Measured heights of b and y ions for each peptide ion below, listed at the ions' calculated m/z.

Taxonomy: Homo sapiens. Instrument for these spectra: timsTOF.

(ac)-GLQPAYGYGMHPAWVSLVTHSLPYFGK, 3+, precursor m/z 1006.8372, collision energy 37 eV
631.351 343 y11^2
672.335 319 b6
693.319 861 b13^2
724.403 562 y6
729.357 418 b7
786.359 319 b14^2
811.435 425 y7
817.440 406 y14^2
901.485 350 y16^2
935.951 356 b17^2
948.494 599 y8
949.441 643 b9
1035.535 762 y18^2
1036.009 999 b19^2
1049.542 599 y9
1145.578 743 y20^2
1148.610 256 y10
1255.620 537 y22^2
1334.655 443 b24^2
1339.665 406 y24^2
1385.631 206 b13
1408.189 169 b25^2

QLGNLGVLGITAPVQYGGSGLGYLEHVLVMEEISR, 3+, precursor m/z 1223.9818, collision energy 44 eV
538.294 601 y9^2
682.388 539 b7
764.361 919 y6
795.472 592 b8
852.494 416 b9
863.429 672 y7
965.578 424 b10
1137.663 274 b12
1218.615 999 y22^2
1267.141 451 y23^2
1438.237 707 y27^2
1494.779 442 y28^2

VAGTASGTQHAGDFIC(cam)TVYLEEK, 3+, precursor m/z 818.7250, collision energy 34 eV
276.155 999 y2
329.182 402 b4
400.219 376 b5
487.251 149 b6
518.282 345 y4
521.250 463 y8^2
544.273 345 b7
577.265 397 b13^2
577.792 613 y9^2
650.799 448 b14^2
651.326 453 y10^2
681.345 711 y5
707.341 752 b15^2
708.839 386 y11^2
773.379 293 b9
780.414 319 y6
787.357 258 b16^2
841.398 515 y14^2
881.461 319 y7
905.427 592 y15^2
910.438 355 b10
984.462 237 y17^2
1025.489 386 b20^2
1027.978 757 y18^2
1038.496 314 b12
1041.492 314 y8
1063.497 520 y19^2
1114.020 211 y20^2
1142.531 700 y21^2
1153.523 201 b13
1154.576 551 y9
1178.050 757 y22^2
1300.592 149 b14
1413.676 299 b15

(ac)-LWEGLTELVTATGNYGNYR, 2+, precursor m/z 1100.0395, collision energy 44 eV
471.224 471 b3
641.329 696 b5
672.310 887 y5
843.374 517 y7
871.420 797 b7
944.422 887 y8
984.504 528 b8
1015.459 797 y9
1083.572 819 b9
1184.620 651 b10
1215.575 999 y11